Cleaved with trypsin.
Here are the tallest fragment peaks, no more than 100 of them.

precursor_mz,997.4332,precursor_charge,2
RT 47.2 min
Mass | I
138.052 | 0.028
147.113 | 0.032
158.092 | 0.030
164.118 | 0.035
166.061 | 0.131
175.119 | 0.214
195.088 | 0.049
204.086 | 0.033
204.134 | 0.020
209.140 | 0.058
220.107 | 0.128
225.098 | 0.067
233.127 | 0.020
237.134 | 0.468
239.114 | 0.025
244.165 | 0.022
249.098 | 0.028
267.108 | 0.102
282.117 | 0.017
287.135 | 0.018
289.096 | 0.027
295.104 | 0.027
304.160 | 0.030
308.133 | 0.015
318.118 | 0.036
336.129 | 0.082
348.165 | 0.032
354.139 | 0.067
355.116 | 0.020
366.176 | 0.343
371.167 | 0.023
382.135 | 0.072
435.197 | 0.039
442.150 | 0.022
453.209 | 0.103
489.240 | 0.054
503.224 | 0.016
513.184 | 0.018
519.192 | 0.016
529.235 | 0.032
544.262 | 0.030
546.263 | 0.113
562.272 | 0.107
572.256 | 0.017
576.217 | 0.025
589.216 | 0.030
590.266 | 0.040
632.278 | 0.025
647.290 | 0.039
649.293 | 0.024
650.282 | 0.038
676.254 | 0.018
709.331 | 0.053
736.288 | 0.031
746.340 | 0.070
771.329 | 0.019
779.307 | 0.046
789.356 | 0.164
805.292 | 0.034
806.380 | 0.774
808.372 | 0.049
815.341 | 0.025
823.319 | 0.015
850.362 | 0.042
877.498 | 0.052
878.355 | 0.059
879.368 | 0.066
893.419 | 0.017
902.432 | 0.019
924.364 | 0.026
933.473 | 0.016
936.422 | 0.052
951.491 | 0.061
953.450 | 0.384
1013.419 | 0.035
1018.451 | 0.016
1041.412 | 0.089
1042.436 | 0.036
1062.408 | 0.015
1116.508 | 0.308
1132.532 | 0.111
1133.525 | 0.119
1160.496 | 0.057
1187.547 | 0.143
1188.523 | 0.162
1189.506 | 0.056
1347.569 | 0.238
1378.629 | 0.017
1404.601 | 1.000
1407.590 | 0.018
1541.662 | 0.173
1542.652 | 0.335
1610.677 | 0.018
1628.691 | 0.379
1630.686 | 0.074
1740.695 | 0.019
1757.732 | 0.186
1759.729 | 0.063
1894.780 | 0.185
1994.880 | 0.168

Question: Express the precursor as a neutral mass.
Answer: Computed: 1992.852 Da. Method: (m/z − 1.00728) × 2.

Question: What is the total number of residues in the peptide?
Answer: Its length is 17 residues.

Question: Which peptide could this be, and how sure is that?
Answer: VHESHGC(cam)AYFPYGGQER
Confidence: 99%
Other candidates: none found

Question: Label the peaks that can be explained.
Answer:
m/z 175.119: y1
m/z 304.160: y2
m/z 489.240: y4
m/z 546.263: y5
m/z 709.331: y6
m/z 806.380: y7
m/z 953.450: y8
m/z 1116.508: y9
m/z 1187.547: y10
m/z 1347.569: y11
m/z 1404.601: y12
m/z 1541.662: y13
m/z 771.329: y13++
m/z 1628.691: y14
m/z 1757.732: y15
m/z 879.368: y15++
m/z 1894.780: y16
m/z 237.134: b2
m/z 366.176: b3
m/z 453.209: b4
m/z 590.266: b5
m/z 647.290: b6
m/z 878.355: b8
m/z 1041.412: b9
m/z 158.092: y1-NH3
m/z 287.135: y2-NH3
m/z 529.235: y5-NH3
m/z 789.356: y7-NH3
m/z 936.422: y8-NH3
m/z 1610.677: y14-H2O
m/z 1740.695: y15-NH3
m/z 348.165: b3-H2O
m/z 435.197: b4-H2O
m/z 572.256: b5-H2O
m/z 209.140: a2
m/z 562.272: a5
m/z 850.362: a8
m/z 1013.419: a9
m/z 195.088: internal HG
m/z 225.098: internal SH
m/z 239.114: internal HE-CO
m/z 249.098: internal HE-H2O
m/z 267.108: internal HE
m/z 282.117: internal SHG
m/z 289.096: internal GC(cam)A
m/z 336.129: internal HES-H2O
m/z 354.139: internal HES
m/z 355.116: internal HGC(cam)
m/z 442.150: internal SHGC(cam)
m/z 503.224: internal PYGGQ